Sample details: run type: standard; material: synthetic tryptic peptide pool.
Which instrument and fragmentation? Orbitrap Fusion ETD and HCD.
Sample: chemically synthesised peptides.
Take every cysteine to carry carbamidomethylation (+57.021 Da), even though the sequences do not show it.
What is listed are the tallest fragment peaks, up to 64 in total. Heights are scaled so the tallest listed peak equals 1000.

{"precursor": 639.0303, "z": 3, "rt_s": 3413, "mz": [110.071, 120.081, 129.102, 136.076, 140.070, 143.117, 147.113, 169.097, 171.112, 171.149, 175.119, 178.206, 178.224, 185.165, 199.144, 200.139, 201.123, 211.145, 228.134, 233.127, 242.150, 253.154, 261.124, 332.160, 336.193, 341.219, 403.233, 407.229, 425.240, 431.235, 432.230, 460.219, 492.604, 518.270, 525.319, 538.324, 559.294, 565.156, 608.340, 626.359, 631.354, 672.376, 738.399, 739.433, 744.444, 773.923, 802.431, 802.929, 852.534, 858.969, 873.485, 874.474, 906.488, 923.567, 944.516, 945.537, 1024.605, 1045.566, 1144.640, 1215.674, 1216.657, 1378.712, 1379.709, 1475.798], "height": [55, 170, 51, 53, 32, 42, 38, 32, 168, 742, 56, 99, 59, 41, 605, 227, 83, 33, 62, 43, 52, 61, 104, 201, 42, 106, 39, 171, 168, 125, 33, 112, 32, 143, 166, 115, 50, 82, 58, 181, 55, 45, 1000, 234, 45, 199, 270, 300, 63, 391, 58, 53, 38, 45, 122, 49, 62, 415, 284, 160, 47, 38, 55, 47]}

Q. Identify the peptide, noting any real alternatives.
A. VVIGAPYAVTAELLSHFK - confident

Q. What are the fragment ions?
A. 110.071 is H immonium; 120.081 is F immonium; 129.102 is y1-H2O; 136.076 is Y immonium; 143.117 is int. IG-CO; 147.113 is y1; 169.097 is int. AP; 171.112 is int. IG; 171.149 is a2; 199.144 is b2; 201.123 is int. VT; 233.127 is int. PY-CO; 242.150 is int. IGA; 261.124 is int. PY; 332.160 is int. APY; 341.219 is int. VIGA; 431.235 is y3; 432.230 is y3 13C; 518.270 is y4; 608.340 is y11 2+; 631.354 is y5; 738.399 is y13 2+; 744.444 is y6; 773.923 is y14 2+; 802.431 is y15 2+; 802.929 is y15 2+ 13C; 858.969 is y16 2+; 873.485 is y7; 874.474 is y7 13C; 944.516 is y8; 1024.605 is b11-H2O; 1045.566 is y9; 1144.640 is y10; 1215.674 is y11; 1378.712 is y12; 1379.709 is y12 13C; 1475.798 is y13

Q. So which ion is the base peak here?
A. For m/z 738.399, the assignment is y13 2+: the last 13 residues (PYAVTAELLSHFK), charge 2+.